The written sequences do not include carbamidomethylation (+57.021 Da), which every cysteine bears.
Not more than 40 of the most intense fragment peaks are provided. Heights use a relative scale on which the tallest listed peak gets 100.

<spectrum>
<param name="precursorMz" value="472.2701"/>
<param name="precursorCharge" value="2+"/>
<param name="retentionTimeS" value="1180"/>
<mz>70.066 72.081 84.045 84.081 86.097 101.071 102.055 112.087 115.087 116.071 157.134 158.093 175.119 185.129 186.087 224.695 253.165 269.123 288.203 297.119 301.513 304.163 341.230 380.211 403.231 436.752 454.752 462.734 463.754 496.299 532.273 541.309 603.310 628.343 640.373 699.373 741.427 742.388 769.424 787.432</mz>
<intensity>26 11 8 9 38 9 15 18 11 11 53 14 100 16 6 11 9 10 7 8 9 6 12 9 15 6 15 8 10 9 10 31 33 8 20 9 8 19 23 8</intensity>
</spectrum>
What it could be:
1. ALRAEVER, probability 0.99
PTMs: none
Chemical formula: C39H70N14O13
Calculated monoisotopic mass: 942.5247 Da
Precursor mass error: +1.0 ppm
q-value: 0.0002
Protein: SalK (OGH68_14355, A0ABY6I6C0)
Organism: Streptomyces peucetius
Observed mass: 942.526 Da
Order not fixed by the main ion series: none
Labelled peaks:
y1 +R: 175.119
y2 +E: 304.163
y3 +V: 403.231
y4 +E: 532.273
y5 +A: 603.310
y6 2+ +R: 380.211
y7 2+ +L: 436.752
b2 +AL: 185.129
b3 +R: 341.230
b5 +AE: 541.309
b6 +V: 640.373
b7 +E: 769.424
y1-NH3: 158.093
y6-NH3: 742.388
a2: 157.134
a7: 741.427
precursor-NH3 2+: 463.754
Imm-V: 72.081
Imm-E-H2O: 84.045
Imm-L/I: 86.097
Imm-E: 102.055
Imm-R-NH3: 112.087

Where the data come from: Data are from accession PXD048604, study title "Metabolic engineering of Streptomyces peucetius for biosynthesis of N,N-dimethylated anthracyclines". This sample is of Streptomyces peucetius subsp. caesius origin. Peptides were produced with trypsin as the protease. Spectra were acquired by HCD fragmentation; the instrument was Q Exactive HF.